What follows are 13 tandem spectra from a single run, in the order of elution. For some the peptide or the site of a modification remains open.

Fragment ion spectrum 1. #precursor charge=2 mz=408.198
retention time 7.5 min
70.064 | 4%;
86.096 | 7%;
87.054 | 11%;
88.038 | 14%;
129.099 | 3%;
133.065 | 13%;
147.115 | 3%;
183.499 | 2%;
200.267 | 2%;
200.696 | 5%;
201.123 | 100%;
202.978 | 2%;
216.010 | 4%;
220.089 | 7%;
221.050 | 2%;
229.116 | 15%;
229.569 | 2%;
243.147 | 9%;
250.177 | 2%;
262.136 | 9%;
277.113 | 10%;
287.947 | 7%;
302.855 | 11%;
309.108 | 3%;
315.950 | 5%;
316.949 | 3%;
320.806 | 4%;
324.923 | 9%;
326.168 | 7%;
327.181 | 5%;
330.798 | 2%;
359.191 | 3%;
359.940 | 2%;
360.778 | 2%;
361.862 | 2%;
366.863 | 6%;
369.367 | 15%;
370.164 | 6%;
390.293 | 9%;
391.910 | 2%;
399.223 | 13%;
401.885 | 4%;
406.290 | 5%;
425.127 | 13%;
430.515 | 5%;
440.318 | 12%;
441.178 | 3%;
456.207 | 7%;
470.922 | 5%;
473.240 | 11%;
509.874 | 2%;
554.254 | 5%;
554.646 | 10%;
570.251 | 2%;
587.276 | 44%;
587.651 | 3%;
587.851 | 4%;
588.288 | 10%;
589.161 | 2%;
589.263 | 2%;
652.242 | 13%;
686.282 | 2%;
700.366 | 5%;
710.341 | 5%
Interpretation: DINNPDK [very strong]
Ions assigned: a2 201.123; y5 587.276; b2 229.116; a1 88.038; imm(N) 87.054; y4 473.240; y2 262.136; imm(L/I) 86.096; y4-NH3 456.207; b5 554.254; y6 700.366; imm(P) 70.064; y3 359.191; y1 147.115; y5-NH3 570.251

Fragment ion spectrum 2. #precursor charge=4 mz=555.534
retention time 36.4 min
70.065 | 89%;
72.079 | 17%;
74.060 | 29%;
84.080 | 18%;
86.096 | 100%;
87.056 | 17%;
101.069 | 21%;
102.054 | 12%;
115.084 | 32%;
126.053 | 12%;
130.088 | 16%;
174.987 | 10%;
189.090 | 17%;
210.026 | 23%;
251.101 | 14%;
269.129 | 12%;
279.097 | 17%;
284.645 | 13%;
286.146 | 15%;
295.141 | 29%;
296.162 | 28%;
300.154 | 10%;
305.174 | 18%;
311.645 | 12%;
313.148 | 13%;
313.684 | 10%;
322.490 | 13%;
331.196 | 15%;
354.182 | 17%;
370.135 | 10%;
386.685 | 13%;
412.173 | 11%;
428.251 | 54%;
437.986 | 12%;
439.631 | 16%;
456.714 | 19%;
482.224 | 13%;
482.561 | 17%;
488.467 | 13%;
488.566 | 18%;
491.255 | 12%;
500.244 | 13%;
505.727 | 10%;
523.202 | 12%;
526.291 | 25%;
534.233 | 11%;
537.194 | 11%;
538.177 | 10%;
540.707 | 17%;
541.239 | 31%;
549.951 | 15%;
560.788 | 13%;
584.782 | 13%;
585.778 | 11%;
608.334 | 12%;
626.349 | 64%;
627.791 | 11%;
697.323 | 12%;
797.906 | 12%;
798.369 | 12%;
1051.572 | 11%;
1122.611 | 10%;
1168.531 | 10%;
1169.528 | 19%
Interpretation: ERPEQGTNGGAAPQSLPTPPSK [strong]
Ions assigned: imm(L/I) 86.096; imm(P) 70.065; y6 626.349; y4 428.251; y1(2+) 74.060; int. PQS-H2O 295.141; int. PTP 296.162; y10(2+) 526.291; imm(Q) 101.069; b8(2+) 456.714; imm(K-NH3) 84.080; imm(N) 87.056; y1-NH3 130.088; y3 331.196; b2 286.146; int. PQS 313.148; b7 798.369; b6 697.323; y6-H2O 608.334; b5-H2O(2+) 311.645; a1 102.054; b2-NH3 269.129; y10 1051.572; y6(2+) 313.684; y11 1122.611; b12 1168.531

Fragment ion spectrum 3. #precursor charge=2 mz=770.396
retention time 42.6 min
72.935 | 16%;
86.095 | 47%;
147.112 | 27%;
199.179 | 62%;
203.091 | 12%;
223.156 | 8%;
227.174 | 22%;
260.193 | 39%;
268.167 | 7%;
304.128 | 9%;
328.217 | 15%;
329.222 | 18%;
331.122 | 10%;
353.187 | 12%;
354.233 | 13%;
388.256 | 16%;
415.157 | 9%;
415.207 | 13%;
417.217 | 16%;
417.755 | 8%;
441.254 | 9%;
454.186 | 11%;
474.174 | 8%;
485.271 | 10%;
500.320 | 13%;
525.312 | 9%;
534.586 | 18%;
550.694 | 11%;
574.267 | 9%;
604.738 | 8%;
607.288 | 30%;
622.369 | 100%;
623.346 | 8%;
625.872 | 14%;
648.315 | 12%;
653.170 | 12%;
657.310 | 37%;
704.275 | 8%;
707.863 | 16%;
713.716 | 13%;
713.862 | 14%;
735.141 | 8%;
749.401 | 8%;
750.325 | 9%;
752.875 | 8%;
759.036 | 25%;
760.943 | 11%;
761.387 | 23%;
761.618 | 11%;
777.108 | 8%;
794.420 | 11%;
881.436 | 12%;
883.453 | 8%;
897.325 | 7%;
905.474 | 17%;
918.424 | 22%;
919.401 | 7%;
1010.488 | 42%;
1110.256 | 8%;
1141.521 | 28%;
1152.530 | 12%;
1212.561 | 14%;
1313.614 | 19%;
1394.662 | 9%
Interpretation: ILTAMESGDPHQLK [very strong]
Ions assigned: y5 622.369; a2 199.179; imm(L/I) 86.095; y9 1010.488; y2 260.193; y12(2+) 657.310; y10 1141.521; y1 147.112; parent-H2O(2+) 761.387; b9 918.424; b2 227.174; y12 1313.614; int. LTAM 417.217; y3 388.256; b3 328.217; y11 1212.561; y13(2+) 713.862; y12-H2O(2+) 648.315; y8 881.436; b11 1152.530; y7 794.420; y4 525.312

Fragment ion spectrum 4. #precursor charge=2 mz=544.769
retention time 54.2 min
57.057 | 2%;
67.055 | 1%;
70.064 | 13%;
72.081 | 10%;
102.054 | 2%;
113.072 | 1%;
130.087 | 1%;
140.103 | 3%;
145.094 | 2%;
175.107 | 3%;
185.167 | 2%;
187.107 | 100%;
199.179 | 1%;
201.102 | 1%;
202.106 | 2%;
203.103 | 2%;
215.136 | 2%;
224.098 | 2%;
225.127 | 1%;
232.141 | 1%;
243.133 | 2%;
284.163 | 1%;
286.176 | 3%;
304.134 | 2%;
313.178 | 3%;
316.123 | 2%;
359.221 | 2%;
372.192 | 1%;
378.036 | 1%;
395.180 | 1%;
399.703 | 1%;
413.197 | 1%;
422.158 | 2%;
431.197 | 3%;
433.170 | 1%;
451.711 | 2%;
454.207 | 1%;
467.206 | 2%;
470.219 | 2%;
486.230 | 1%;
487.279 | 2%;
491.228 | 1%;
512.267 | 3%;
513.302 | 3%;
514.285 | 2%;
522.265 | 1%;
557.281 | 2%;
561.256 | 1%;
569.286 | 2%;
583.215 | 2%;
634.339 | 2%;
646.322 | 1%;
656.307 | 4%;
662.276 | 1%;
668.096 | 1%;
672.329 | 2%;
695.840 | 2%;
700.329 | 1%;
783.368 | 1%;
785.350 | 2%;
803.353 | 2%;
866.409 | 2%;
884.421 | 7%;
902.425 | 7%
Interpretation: TTMGPSVEVPA [strong]
Ions assigned: y2 187.107; imm(P) 70.064; imm(V) 72.081; b9 902.425; b9-H2O 884.421; b7-H2O 656.307; a2 175.107; y3 286.176; int. PSVEV 512.267; b8 803.353; b8-H2O 785.350; imm(E) 102.054; y5 514.285; b2 203.103

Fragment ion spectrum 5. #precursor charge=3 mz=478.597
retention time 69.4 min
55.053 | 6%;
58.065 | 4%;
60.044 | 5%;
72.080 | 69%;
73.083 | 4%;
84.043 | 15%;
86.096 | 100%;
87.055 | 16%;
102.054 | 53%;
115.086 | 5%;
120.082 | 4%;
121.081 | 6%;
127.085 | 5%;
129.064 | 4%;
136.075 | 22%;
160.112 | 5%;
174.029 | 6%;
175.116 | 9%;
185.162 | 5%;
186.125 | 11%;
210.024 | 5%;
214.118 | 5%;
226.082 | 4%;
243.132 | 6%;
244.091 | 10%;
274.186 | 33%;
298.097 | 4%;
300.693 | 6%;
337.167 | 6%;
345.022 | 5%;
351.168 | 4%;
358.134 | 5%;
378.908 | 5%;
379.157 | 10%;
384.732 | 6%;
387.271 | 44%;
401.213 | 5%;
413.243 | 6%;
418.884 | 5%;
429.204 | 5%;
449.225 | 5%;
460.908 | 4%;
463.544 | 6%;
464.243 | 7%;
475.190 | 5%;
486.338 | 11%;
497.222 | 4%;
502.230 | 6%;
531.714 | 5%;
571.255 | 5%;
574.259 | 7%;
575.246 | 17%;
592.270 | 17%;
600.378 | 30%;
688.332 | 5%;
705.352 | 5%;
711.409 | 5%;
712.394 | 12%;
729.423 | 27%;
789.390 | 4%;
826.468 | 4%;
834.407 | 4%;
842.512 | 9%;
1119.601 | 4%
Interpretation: VNTGGYIENVLVR [very strong]
Ions assigned: imm(L/I) 86.096; imm(V) 72.080; imm(E) 102.054; y3 387.271; y2 274.186; y5 600.378; y6 729.423; imm(Y) 136.075; b6 592.270; b6-NH3 575.246; imm(N) 87.055; imm(E-H2O) 84.043; y6-NH3 712.394; a2 186.125; y4 486.338; int. TGGY 379.157; int. EN 244.091; y7 842.512; y1 175.116; b6-H2O 574.259; int. IE 243.132; y7-NH3(2+) 413.243; y5(2+) 300.693; y6-H2O 711.409; a5 401.213; b7 705.352; b2 214.118; b7-NH3 688.332; b5 429.204; int. EN-H2O 226.082; b8 834.407; imm(V) isotope 73.083; y10 1119.601

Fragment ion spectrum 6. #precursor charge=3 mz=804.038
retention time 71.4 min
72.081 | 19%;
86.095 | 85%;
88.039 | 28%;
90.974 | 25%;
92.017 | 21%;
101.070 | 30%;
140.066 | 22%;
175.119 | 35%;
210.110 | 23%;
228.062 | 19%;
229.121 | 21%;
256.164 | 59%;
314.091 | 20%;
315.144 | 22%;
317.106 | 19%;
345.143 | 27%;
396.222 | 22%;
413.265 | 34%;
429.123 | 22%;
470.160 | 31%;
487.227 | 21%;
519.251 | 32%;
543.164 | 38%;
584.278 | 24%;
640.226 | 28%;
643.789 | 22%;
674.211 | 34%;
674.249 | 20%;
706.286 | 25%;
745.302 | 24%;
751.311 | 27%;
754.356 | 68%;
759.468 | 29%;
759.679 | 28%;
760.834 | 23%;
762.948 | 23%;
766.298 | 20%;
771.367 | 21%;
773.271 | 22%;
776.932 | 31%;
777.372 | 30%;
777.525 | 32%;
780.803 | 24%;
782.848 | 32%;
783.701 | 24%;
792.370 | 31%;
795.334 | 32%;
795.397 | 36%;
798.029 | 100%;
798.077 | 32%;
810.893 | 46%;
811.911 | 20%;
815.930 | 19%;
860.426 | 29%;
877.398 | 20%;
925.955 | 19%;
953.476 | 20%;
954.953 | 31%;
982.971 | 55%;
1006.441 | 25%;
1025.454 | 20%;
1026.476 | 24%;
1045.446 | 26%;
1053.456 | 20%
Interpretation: QDDSGGMVIGEHFGPNGQVFYR [strong]
Ions assigned: parent-H2O(3+) 798.029; imm(L/I) 86.095; y13(2+) 754.356; y18(2+) 982.971; y14(2+) 810.893; b6-NH3 543.164; y1 175.119; b7-NH3 674.211; a1 101.070; y15(2+) 860.426; imm(D) 88.039; y19(2+) 1026.476; y10-NH3(2+) 584.278; b4-NH3 429.123; b8-NH3 773.271; int. DSGG 317.106; y16(2+) 925.955; imm(V) 72.081

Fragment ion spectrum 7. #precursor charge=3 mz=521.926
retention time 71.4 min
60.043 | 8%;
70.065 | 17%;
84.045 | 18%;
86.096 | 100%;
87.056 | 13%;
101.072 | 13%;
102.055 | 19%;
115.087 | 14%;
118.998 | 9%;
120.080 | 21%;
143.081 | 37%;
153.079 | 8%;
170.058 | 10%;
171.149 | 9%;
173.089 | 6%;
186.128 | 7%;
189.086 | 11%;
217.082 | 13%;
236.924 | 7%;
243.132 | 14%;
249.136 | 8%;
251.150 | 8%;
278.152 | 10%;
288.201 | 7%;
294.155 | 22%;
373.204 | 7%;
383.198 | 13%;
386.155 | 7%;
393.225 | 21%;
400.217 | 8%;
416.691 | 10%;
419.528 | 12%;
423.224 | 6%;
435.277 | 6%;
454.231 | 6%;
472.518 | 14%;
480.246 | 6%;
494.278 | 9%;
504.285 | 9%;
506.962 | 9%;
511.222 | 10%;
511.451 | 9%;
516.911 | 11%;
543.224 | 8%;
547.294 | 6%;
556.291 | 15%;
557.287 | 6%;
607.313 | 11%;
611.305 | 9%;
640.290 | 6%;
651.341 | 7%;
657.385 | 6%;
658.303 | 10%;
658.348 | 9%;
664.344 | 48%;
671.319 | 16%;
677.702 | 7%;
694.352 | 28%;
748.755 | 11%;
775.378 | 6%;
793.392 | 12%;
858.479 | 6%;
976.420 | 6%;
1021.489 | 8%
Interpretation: AAASELDLEGGDFIR [very strong]
Ions assigned: imm(L/I) 86.096; y6 664.344; b2 143.081; imm(F) 120.080; imm(E) 102.055; imm(E-H2O) 84.045; a2 115.087; y7 793.392; y5 607.313; b7 658.303; y9 1021.489; imm(S) 60.043; y2 288.201; y7-H2O 775.378; y3 435.277; b7-H2O 640.290

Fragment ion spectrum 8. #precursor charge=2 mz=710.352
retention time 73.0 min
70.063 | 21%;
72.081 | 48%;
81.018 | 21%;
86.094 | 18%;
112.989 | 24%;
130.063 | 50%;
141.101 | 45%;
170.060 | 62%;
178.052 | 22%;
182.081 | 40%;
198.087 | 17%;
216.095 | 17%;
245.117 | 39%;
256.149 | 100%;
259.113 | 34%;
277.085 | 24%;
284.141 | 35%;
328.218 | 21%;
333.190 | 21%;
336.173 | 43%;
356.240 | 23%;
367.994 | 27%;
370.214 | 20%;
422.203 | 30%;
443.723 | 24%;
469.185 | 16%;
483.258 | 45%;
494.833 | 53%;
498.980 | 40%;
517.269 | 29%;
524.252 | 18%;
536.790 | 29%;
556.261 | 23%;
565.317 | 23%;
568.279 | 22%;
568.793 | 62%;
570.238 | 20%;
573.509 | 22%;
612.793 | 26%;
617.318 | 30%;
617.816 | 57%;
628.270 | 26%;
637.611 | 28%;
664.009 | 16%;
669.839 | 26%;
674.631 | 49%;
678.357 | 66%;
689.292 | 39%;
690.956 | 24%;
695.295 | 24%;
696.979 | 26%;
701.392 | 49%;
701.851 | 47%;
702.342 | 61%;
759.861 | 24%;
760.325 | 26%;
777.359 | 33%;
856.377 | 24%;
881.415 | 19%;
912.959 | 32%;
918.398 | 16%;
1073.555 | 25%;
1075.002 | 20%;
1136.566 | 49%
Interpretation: WPPALFASQM(+15.99)QK [moderate]
Ions assigned: a2 256.149; parent-CH4SO(2+) 678.357; y10(2+) 568.793; y10 1136.566; parent-NH3(2+) 701.851; b2 284.141; y11(2+) 617.318; y3 422.203; y10-CH4SO(2+) 536.790; b5 565.317; imm(P) 70.063; imm(L/I) 86.094

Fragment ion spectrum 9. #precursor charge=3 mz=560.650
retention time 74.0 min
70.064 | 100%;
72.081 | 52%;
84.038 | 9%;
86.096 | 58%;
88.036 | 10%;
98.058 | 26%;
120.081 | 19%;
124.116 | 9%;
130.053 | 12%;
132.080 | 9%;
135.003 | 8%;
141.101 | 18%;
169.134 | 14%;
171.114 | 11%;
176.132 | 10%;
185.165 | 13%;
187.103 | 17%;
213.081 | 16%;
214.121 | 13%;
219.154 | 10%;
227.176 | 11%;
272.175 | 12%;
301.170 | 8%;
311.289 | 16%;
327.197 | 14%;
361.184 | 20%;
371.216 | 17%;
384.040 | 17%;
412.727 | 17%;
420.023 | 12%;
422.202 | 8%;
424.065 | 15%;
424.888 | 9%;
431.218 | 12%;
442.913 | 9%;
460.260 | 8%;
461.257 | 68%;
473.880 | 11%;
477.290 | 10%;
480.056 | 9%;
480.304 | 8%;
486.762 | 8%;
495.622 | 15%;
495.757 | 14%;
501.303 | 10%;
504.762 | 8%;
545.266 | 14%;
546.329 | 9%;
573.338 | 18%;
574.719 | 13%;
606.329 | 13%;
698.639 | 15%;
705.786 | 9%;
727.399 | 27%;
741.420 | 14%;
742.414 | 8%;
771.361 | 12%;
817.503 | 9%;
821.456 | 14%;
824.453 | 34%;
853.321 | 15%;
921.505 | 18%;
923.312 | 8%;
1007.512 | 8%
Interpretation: LVNVFVSPPPEPVTGK [strong]
Ions assigned: imm(P) 70.064; y9(2+) 461.257; imm(L/I) 86.096; imm(V) 72.081; y8 824.453; y7 727.399; int. NVF 361.184; imm(F) 120.081; y9 921.505; b5 573.338; y8(2+) 412.727; b7-H2O 741.420; y10-H2O(2+) 495.757; b3 327.197; a2 185.165; y5 501.303; b7-NH3 742.414; y10(2+) 504.762

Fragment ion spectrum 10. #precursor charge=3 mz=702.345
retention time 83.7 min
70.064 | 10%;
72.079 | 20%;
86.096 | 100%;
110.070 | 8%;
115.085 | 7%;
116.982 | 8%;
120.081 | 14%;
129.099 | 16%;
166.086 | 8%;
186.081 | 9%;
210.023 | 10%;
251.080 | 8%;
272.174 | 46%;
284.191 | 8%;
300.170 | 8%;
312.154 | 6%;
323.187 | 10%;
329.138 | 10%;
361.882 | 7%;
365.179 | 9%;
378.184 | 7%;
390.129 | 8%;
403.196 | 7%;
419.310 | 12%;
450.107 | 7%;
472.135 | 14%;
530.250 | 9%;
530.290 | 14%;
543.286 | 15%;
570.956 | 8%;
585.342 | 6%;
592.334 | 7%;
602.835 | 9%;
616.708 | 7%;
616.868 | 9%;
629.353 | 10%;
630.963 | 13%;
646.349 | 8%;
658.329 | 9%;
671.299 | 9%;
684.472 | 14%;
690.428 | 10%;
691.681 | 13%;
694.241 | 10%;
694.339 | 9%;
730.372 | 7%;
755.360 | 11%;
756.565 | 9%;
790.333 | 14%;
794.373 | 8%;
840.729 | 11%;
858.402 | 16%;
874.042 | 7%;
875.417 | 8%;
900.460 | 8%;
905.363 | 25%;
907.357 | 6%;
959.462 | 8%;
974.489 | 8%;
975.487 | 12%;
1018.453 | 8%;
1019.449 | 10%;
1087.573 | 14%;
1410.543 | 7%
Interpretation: VKFEDNAAVIIDEMEEPR [strong]
Ions assigned: imm(L/I) 86.096; y2 272.174; y7 905.363; imm(V) 72.079; b8-NH3 858.402; y6 790.333; imm(F) 120.081; b10 1087.573; imm(P) 70.064; y8 isotope 1019.449; y4 530.250; b9 974.489; int. EME 390.129; y8 1018.453; b8 875.417

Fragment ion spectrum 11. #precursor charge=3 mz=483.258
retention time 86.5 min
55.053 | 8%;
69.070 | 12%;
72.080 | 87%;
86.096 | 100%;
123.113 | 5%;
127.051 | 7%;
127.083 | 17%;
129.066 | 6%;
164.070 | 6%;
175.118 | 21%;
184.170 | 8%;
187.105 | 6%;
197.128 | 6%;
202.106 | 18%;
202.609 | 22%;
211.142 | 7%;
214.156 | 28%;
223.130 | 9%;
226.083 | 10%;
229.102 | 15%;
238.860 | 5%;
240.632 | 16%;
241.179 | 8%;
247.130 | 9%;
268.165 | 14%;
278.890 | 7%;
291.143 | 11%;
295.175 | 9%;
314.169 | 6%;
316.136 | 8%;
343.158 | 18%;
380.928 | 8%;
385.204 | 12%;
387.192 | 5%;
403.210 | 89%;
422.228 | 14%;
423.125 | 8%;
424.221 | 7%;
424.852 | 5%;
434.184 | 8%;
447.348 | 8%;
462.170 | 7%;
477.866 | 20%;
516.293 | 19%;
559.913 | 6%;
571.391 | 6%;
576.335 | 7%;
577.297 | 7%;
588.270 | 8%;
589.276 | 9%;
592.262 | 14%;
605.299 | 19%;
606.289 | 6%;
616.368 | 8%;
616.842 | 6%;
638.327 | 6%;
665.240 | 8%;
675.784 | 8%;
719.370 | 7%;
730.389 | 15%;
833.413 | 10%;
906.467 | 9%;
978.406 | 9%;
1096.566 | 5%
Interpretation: QIAEYLDVIPMR [very strong]
Ions assigned: imm(L/I) 86.096; y3 403.210; imm(V) 72.080; a2 214.156; y1 175.118; b5 605.299; y4 516.293; y3(2+) 202.106; y6 730.389; b7 833.413; b3-H2O 295.175; b5-NH3 588.270; int. IP 211.142; b4-H2O 424.221; a5 577.297; int. IAE 314.169

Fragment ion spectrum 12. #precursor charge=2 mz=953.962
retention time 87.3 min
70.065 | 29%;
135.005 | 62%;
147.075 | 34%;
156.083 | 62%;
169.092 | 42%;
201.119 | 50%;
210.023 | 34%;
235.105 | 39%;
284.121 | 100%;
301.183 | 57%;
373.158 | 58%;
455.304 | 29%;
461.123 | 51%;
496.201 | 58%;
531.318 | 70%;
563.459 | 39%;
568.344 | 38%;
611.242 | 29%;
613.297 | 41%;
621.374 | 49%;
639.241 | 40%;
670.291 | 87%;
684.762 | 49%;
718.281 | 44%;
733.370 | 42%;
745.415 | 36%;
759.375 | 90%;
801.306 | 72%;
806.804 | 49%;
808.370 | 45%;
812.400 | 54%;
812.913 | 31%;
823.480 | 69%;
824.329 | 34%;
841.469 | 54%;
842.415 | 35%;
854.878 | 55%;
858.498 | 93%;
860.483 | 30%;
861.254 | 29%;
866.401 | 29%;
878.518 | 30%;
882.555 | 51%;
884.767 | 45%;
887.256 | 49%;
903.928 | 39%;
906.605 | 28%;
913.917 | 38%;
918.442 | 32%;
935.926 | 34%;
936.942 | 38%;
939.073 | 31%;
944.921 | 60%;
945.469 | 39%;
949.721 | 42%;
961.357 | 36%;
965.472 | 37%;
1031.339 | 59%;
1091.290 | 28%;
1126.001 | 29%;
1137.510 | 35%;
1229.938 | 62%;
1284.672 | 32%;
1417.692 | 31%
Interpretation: APDPDEFNYLDVATIAR [strong]
Ions assigned: b3 284.121; y8 858.498; y5 531.318; b5 496.201; y14(2+) 812.400; y8-NH3 841.469; y7 745.415; y16(2+) 918.442; imm(P) 70.065

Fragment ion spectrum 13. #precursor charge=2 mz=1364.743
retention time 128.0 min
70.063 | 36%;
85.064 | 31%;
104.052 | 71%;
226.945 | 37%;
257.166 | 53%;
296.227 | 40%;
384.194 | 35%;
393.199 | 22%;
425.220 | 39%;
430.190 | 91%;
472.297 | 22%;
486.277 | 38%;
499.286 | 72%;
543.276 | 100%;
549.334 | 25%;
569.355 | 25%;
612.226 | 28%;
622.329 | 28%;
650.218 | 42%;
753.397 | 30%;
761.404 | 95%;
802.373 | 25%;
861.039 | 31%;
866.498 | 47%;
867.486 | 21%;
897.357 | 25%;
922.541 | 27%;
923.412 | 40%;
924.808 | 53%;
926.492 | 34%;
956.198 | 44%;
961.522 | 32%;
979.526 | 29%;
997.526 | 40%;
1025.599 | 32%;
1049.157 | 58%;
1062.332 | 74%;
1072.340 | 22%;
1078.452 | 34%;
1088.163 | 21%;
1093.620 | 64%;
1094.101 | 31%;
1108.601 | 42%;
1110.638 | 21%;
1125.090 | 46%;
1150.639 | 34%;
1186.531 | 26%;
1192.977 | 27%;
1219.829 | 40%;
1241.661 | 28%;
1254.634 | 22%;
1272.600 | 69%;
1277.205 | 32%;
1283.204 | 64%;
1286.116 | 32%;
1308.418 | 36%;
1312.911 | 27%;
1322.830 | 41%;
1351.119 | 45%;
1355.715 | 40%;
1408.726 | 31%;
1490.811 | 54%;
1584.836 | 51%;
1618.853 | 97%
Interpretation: AIGETAPLIMIGAPSVVFSLPTELSSK [strong]
Ions assigned: b6 543.276; y16 1618.853; y7 761.404; imm(M) 104.052; y21(2+) 1093.620; y14 1490.811; b9 866.498; y10 1108.601; b10 997.526; parent-H2O(2+) 1355.715; imm(P) 70.063; y9 961.522; b10-H2O 979.526; b7-H2O 622.329; b11 1110.638

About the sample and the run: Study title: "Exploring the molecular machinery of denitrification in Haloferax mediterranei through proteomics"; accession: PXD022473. The origin of the sample is Haloferax mediterranei ATCC 33500. Membrane pellet solubilised with Triton X-100, enriched by DEAE-Sepharose then Q-Sepharose; TCA precipitation, reduction, alkylation, trypsin in-solution digestion, C18 desalting; Agilent 1290 LC with AdvanceBio peptide mapping column, 6550 QTOF, positive ESI, Auto MS/MS top 20. Sample conditions: strain: R-4 (ATCC 33500); material: membrane fraction (detergent micelles); genotype: wild type; treatment: anaerobic with 50 mM nitrate (denitrifying); time: 6 days anaerobic incubation; medium: 20% salt water with 0.5% yeast extract; extract: Triton X-100 solubilised membrane proteins; method: reversed-phase peptide LC, positive ESI QTOF, Auto MS/MS. The protease here was trypsin. MS2 fragmentation method: CID.